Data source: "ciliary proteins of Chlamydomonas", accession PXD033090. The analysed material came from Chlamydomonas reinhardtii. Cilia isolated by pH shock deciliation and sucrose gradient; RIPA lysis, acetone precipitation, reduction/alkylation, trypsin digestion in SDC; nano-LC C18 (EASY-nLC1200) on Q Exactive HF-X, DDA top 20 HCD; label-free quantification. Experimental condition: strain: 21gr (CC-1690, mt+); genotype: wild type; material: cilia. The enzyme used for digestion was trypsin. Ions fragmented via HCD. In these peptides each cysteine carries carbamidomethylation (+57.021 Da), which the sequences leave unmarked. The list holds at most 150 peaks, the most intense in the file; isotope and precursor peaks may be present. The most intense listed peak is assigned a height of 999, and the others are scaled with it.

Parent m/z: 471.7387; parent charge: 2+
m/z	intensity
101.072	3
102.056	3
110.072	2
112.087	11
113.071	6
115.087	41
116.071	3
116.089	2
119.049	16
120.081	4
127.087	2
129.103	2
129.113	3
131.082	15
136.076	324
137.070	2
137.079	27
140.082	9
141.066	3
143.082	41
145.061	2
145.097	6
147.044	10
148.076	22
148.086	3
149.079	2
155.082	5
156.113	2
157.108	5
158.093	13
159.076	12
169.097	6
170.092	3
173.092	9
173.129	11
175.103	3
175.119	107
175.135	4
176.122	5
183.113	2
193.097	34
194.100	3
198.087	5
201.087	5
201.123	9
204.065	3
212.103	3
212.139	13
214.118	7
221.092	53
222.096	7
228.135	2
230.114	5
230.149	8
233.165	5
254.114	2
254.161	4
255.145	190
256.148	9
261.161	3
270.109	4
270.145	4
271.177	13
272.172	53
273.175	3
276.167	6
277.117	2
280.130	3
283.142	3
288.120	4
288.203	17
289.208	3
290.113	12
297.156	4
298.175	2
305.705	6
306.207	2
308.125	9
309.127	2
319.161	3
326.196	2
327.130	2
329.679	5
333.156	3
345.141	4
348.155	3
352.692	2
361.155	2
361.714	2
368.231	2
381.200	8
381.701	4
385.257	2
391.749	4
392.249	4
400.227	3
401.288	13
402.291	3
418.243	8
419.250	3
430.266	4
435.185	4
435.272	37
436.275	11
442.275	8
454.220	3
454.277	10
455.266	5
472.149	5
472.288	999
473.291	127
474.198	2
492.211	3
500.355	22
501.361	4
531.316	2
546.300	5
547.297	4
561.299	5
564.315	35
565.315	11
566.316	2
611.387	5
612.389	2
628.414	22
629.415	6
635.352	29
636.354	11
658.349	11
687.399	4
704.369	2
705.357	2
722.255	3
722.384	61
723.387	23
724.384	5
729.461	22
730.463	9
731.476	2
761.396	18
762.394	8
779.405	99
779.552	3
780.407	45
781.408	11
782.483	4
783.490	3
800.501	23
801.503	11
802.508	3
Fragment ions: 175.12 y1 +R | 288.20 y2 +I | 435.27 y3 +F | 564.32 y4 +E | 635.35 y5 +A | 722.38 y6 +S | 779.41 y7 +G | 221.09 b2 +YG | 308.13 b3 +S | 157.11 y1-18 | 158.09 y1-17 | 271.18 y2-17 | 418.24 y3-17 | 546.30 y4-18 | 704.37 y6-18 | 705.36 y6-17 | 352.69 y6-18(2+) | 761.40 y7-18 | 381.20 y7-18(2+) | 290.11 b3-18 | 361.16 b4-18 | 193.10 a2 | 280.13 a3 | 131.08 int. SA-28 | 141.07 int. SA-18 | 145.06 int. GS | 159.08 int. SA | 173.09 int. AE-28 | 201.09 int. AE | 233.17 int. FI-28 | 261.16 int. FI | 270.11 int. SAE-18 | 277.12 int. EF | 288.12 int. SAE | 345.14 int. GSAE | 348.16 int. AEF | 435.19 int. SAEF | 102.06 immonium E | 112.09 immonium R-17 | 120.08 immonium F | 129.11 immonium R | 136.08 immonium Y | 137.08 immonium Y M+1 | 176.12 y1 M+1 | 194.10 a2 M+1 | 222.10 b2 M+1 | 289.21 y2 M+1 | 309.13 b3 M+1 | 381.70 y7-18(2+) M+1 | 419.25 y3-17 M+1 | 436.28 y3 M+1 | 565.32 y4 M+1 | 566.32 y4 M+2 | 636.35 y5 M+1 | 723.39 y6 M+1 | 724.38 y6 M+2 | 762.39 y7-18 M+1 | 780.41 y7 M+1 | 781.41 y7 M+2
Likeliest peptide: YGSAEFIR (confident)
Molecular formula: C43H63N11O13
Calculated monoisotopic mass: 941.4607 Da
Explained intensity: 38%
Bond coverage: 7 of 7
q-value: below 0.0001
Measured neutral mass: 941.463 Da
Order not fixed by the main ion series: none